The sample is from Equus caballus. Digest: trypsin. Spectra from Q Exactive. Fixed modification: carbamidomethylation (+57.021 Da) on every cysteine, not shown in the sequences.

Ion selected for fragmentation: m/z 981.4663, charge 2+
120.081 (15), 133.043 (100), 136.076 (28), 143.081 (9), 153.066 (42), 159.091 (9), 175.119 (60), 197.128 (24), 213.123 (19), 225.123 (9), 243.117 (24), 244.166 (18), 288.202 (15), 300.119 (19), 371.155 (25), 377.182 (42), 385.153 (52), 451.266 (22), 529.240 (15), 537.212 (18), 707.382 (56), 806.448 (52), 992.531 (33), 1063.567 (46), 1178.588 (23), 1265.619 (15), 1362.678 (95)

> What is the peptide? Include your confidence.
{"[Gln->pyro-Glu]-QICTNPSDAWVQQYIR": "secure"}

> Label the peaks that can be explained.
175.119 y1+
288.202 y2+
451.266 y3+
707.382 y5+
806.448 y6+
992.531 y7+
1063.567 y8+
1178.588 y9+
1265.619 y10+
1362.678 y11+
225.123 b2+
385.153 b3+
197.128 a2+
300.119 internal-PSD
371.155 internal-PSDA
133.043 immonium C(cam)
136.076 immonium Y
159.091 immonium W

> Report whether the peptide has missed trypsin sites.
Zero missed sites.